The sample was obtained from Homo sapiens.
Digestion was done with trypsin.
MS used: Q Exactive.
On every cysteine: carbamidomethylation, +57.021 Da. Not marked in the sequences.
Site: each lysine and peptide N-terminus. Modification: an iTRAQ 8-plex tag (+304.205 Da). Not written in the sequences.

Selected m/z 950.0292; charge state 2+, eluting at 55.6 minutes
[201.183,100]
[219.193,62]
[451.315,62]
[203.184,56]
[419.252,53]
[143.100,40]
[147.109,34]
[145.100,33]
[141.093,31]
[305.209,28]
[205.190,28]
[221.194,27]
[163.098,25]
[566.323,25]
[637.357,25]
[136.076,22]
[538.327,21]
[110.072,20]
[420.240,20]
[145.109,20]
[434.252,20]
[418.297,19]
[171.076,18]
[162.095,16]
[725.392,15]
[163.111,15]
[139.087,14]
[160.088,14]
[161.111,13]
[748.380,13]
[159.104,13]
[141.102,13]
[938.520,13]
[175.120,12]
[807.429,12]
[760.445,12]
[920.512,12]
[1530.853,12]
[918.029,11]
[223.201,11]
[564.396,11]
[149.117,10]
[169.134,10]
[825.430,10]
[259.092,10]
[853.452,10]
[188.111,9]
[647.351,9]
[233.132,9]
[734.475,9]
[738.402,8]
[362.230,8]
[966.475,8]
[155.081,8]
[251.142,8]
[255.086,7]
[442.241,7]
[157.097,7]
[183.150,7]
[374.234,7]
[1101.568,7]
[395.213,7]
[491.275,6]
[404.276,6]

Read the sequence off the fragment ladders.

Precursor m/z 950.0292, charge 2+, neutral mass 1898.044 Da.

Start at 1.007 (a proton) and follow the b series from the N-terminus:
b1 419.252: +418.245 = N with the terminal +304.21
b2 566.323: +147.071 = F
b3 637.357: +71.034 = A
b4 738.402: +101.045 = T
b5 825.430: +87.028 = S
b6 938.520: +113.090 = L/I
b7 1101.568: +163.048 = Y
From the end of the b ladder to the whole peptide (MH+, less water): 779.47 = a gap, left open

What the steps support is NFATSLY<gap 779.47>; they leave the rest open. L stands for leucine or isoleucine, which have the same mass.

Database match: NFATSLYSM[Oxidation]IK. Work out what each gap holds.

779.47 Da is SM[Oxidation]IK[iTRAQ8plex], whose residues add up to 779.452.
Its calculated mass is 1898.043 Da, and the precursor gives 1898.044.

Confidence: 99%
Fragment matches:
  451.32 y1
  564.40 y2
  419.25 b1
  566.32 b2
  637.36 b3
  738.40 b4
  825.43 b5
  938.52 b6
  1101.57 b7
  807.43 b5-H2O
  920.51 b6-H2O
  538.33 a2
  136.08 imm Y
  305.21 whole tag